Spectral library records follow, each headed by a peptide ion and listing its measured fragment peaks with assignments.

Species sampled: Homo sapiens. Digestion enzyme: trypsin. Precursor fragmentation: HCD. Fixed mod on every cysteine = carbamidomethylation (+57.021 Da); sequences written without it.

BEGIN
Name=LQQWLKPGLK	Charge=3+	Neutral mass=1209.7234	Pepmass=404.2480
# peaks
pk 110.071 71
pk 120.081 244
pk 129.066 144
pk 129.102 977 "y1-H2O"
pk 130.066 100
pk 130.086 306 "y1-NH3"
pk 131.118 291
pk 136.076 67
pk 146.092 77
pk 147.113 417 "y1"
pk 155.081 257
pk 159.092 526 "imm(W)"
pk 175.119 60
pk 183.150 54
pk 187.087 44
pk 207.638 94 "y4++"
pk 208.097 71
pk 211.119 54
pk 212.103 46
pk 225.124 67 "b2-NH3"
pk 234.146 55
pk 239.114 146
pk 240.096 128
pk 242.150 124 "b2"
pk 242.187 71 "y2-H2O"
pk 248.160 53
pk 257.125 68
pk 260.197 93 "y2"
pk 268.165 230 "int PGL"
pk 269.140 41
pk 270.125 75
pk 272.177 58
pk 287.149 75
pk 297.135 62
pk 315.146 50
pk 317.218 113 "y3"
pk 339.190 88
pk 348.195 580
pk 370.209 41 "b3"
pk 389.240 45
pk 396.261 166 "y4-H2O"
pk 398.183 56
pk 410.214 40
pk 414.271 999 "y4"
pk 421.268 63 "y7++"
pk 426.178 183
pk 428.229 91 "int QWL"
pk 462.249 54
pk 463.264 57
pk 476.290 186
pk 491.258 82
pk 494.230 61
pk 524.359 59
pk 531.810 56
pk 538.286 53
pk 540.324 188
pk 540.817 201 "y9-NH3++"
pk 542.368 330 "y5"
pk 567.289 54
pk 580.317 67
pk 598.331 314
pk 655.450 215 "y6"
pk 695.384 212
pk 841.528 179 "y7"
END
Estimated confidence: 0.99

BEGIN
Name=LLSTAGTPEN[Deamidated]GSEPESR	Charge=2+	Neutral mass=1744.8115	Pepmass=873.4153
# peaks
pk 129.104 139
pk 175.121 140 "y1"
pk 199.182 363 "a2"
pk 217.816 149
pk 227.105 190 "int PE"
pk 227.177 294 "b2"
pk 251.939 155
pk 262.152 221 "y2"
pk 488.249 425 "y4"
pk 571.251 133
pk 761.344 530 "y7"
pk 824.878 211
pk 1102.461 999 "y10"
pk 1260.541 559 "y12"
pk 1331.568 221 "y13"
pk 1406.874 191
END
Estimated confidence: 0.98

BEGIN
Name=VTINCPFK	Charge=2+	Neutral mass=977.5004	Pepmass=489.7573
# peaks
pk 110.071 199
pk 120.081 211 "imm(F)"
pk 128.107 445
pk 129.102 387 "y1-H2O"
pk 130.086 205 "y1-NH3"
pk 132.077 74
pk 133.043 127 "imm(C(cam))"
pk 136.076 667
pk 138.092 85
pk 143.118 135
pk 147.112 328 "y1"
pk 155.118 126
pk 159.092 142
pk 173.128 872 "a2"
pk 175.118 208
pk 183.113 180 "b2-H2O"
pk 184.072 128
pk 185.166 107
pk 187.144 513
pk 197.129 87
pk 199.180 710
pk 201.123 431 "b2"
pk 212.066 136
pk 215.139 149
pk 217.134 118
pk 227.176 226
pk 228.135 109
pk 229.094 122
pk 244.165 80
pk 245.129 139
pk 258.145 97
pk 275.081 105
pk 294.180 171 "y2"
pk 296.199 68 "b3-H2O"
pk 305.181 101
pk 329.183 69 "int TIN"
pk 346.212 73
pk 369.227 95
pk 373.225 104 "y3-H2O"
pk 388.164 136 "int INC"
pk 391.233 999 "y3"
pk 419.224 124
pk 477.241 196
pk 514.309 214
pk 519.827 82
pk 532.311 107
pk 533.255 91 "y4-H2O"
pk 551.264 370 "y4"
pk 562.272 250
pk 627.391 432
pk 640.303 371
pk 648.280 170 "y5-NH3"
pk 661.343 143
pk 665.306 674 "y5"
pk 738.427 261
pk 752.395 343
pk 753.391 369
pk 755.455 454
pk 778.391 613 "y6"
pk 865.474 122
pk 868.546 205
pk 869.531 87
pk 879.439 700 "y7"
pk 881.423 155
END
Estimated confidence: 0.99

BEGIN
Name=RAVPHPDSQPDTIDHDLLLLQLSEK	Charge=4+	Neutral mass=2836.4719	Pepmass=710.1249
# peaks
pk 110.071 894 "imm(H)"
pk 120.081 219
pk 129.102 279 "y1-H2O"
pk 130.087 167 "y1-NH3"
pk 136.075 219
pk 141.103 79
pk 147.113 293 "y1"
pk 159.092 78
pk 185.092 81 "int PD-CO"
pk 213.087 141 "int PD"
pk 253.095 75 "int DH"
pk 258.145 75 "y2-H2O"
pk 260.199 80
pk 267.170 71
pk 276.158 87 "y2"
pk 281.168 164 "b5++"
pk 300.119 72 "int PDS"
pk 327.214 227 "b3"
pk 355.236 73 "int LLQ"
pk 363.189 187 "y3"
pk 387.207 206 "b7++"
pk 424.268 170 "b4"
pk 428.181 97 "int PDSQ"
pk 439.238 78
pk 476.273 175 "y4"
pk 485.747 136 "b9-H2O++"
pk 494.754 180 "b9++"
pk 533.333 325 "a5"
pk 542.244 72 "int PDTID"
pk 561.328 999 "b5"
pk 570.954 95
pk 594.615 539 "b16+++"
pk 600.799 85 "b11++"
pk 604.328 95 "y5"
pk 611.250 89
pk 632.314 233 "b17+++"
pk 632.640 258
pk 642.310 110 "b12-H2O++"
pk 660.657 82
pk 661.009 73
pk 670.007 159 "b18+++"
pk 707.703 121 "b19+++"
pk 717.418 176 "y6"
pk 743.397 86
pk 759.732 72 "y20+++"
pk 765.373 169 "b14++"
pk 794.340 80
pk 830.499 211 "y7"
pk 878.445 155
pk 891.414 102 "b16++"
pk 904.437 81
pk 907.433 93
pk 925.493 183 "y16++"
pk 934.381 78
pk 934.879 114
pk 943.574 198 "y8"
pk 947.962 114 "b17++"
pk 988.484 129 "b9"
pk 1004.498 74 "b18++"
pk 1005.494 81
pk 1020.493 70
pk 1056.672 78 "y9"
pk 1061.544 143
pk 1171.694 104 "y10"
END
Estimated confidence: 0.99

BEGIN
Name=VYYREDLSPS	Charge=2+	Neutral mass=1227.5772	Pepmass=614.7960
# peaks
pk 110.071 19
pk 129.102 24
pk 136.076 153 "imm(Y)"
pk 157.097 51
pk 159.091 45
pk 171.149 59
pk 175.119 64
pk 185.092 71 "y2-H2O"
pk 199.144 26
pk 199.180 151
pk 200.140 35
pk 203.103 999 "y2"
pk 215.140 16
pk 227.177 33
pk 235.119 23
pk 235.145 107 "a2"
pk 242.152 18
pk 243.109 41
pk 263.140 43 "b2"
pk 272.124 17 "y3-H2O"
pk 290.134 61 "y3"
pk 338.183 34
pk 456.241 21
pk 475.244 22
pk 485.292 17
pk 492.240 36
pk 492.735 37
pk 547.216 19
pk 555.271 19
pk 556.272 33
pk 564.240 27 "int YRED"
pk 572.295 162
pk 582.306 37 "b4"
pk 683.355 19
pk 727.302 31
pk 754.387 31
pk 758.374 27
pk 759.369 54
pk 760.384 39
pk 764.362 21
pk 803.388 23 "y7"
pk 826.371 428 "b6"
pk 840.392 16
pk 856.401 17
pk 872.411 65
pk 873.416 112
pk 909.409 17
pk 911.457 25 "a7"
pk 939.459 129 "b7"
pk 966.451 108 "y8"
pk 980.483 19
pk 981.490 21
pk 982.493 65
pk 983.466 46
pk 984.462 68
pk 996.490 59
pk 997.465 20
pk 998.494 317 "a8"
pk 1000.479 52
pk 1001.475 178
pk 1008.477 191 "b8-H2O"
pk 1026.489 294 "b8"
pk 1030.557 73
pk 1129.536 27
END
Estimated confidence: 0.99